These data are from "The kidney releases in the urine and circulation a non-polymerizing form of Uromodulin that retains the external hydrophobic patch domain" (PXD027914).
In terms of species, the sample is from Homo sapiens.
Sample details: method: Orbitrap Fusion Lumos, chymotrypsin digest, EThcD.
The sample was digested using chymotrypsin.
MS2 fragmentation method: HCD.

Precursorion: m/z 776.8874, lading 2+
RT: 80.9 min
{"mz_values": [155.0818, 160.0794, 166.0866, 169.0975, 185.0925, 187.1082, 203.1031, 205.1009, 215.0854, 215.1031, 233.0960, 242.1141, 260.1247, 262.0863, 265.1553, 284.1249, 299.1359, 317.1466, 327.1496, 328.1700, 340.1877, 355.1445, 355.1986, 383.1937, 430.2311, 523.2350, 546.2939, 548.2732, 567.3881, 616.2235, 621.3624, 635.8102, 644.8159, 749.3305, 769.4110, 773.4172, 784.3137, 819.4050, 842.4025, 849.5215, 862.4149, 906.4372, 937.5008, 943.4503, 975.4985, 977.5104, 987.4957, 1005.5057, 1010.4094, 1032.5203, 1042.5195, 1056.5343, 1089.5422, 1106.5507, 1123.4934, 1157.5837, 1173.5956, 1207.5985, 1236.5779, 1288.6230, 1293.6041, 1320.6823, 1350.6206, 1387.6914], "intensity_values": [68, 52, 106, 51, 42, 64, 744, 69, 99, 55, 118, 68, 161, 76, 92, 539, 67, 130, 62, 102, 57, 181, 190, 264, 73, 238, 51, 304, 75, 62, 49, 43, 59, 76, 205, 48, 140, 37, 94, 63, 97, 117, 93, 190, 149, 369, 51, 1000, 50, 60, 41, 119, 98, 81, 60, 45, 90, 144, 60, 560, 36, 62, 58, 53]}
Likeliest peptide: MTITSERSVPADVF (0.98)
Modifications: none
Elemental formula: C67H109N17O23S
Monoisotopic mass: 1551.7603 Da
Mass error: -0.0 ppm
Share of listed intensity explained: 52%
Bond coverage: 9 of 13
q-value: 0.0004
From protein: EGF-containing fibulin-like extracellular matrix protein 2 (EFEMP2, O95967)
Protein positions: 348-361
Annotation:
* 166.0866 = y1 +F
* 265.1553 = y2 +V
* 548.2732 = y5 +PAD
* 1106.5507 = y10
* 1207.5985 = y11 +T
* 1320.6823 = y12 +I
* 233.0960 = b2 +MT
* 819.4050 = b7
* 906.4372 = b8 +S
* 1005.5057 = b9 +V
* 1173.5956 = b11 +PA
* 1288.6230 = b12 +D
* 644.8159 = b12^2+
* 1387.6914 = b13 +V
* 215.0854 = b2-H2O
* 328.1700 = b3-H2O
* 987.4957 = b9-H2O
* 635.8102 = b12-H2O^2+
* 205.1009 = a2
* 977.5104 = a9
* 284.1249 = int. PAD
* 355.1986 = int. SVPA
* 383.1937 = int. VPAD